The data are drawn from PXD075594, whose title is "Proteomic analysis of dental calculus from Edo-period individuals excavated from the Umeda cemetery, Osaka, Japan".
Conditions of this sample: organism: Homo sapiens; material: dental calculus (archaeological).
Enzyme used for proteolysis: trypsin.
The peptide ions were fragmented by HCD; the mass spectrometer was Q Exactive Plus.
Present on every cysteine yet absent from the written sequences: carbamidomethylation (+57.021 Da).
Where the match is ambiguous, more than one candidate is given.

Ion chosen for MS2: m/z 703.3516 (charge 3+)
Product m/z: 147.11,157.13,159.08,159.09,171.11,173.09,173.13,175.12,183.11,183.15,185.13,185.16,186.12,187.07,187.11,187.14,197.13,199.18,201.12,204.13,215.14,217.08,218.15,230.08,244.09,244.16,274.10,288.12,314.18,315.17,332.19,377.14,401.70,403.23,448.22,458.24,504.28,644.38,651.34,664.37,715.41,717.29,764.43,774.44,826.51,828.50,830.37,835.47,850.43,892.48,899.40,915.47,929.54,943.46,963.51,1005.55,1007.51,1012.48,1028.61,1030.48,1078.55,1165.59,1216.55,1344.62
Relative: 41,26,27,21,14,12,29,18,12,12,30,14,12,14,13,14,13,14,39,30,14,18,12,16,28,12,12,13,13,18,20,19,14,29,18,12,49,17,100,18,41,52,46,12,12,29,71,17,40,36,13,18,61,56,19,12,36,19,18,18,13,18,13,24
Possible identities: {"AGMERGDLLSAN[Deamidated]GAIFTAQGK": "firm, 99%"}
Molecular formula: C89H146N26O31S | Explained intensity: 63% | Measured neutral mass: 2107.033 Da
Peak labels: y1 at 147.11, int(AI-CO) at 157.13, int(SA) at 159.08, int(TA) at 173.09, int(LS-CO) at 173.13, int(LS-H2O) at 183.11, int(AI) at 185.13, y2-H2O at 186.12, int(AN[Deamidated]) at 187.07, y2-NH3 at 187.11, int(LS) at 201.12, y2 at 204.13, int(AN[Deamidated]G) at 244.09, int(SAN[Deamidated]) at 274.10, y3-NH3 at 315.17, y3 at 332.19, y4 at 403.23, int(FTAQ) at 448.22, y5 at 504.28, y6 at 651.34, b7 at 717.29, y7 at 764.43, b8 at 830.37, y8 at 835.47, y9 at 892.48, a9 at 915.47, b9 at 943.46, y10 at 1007.51, b10-H2O at 1012.48, y11 at 1078.55, y12 at 1165.59, b12 at 1216.55, b14 at 1344.62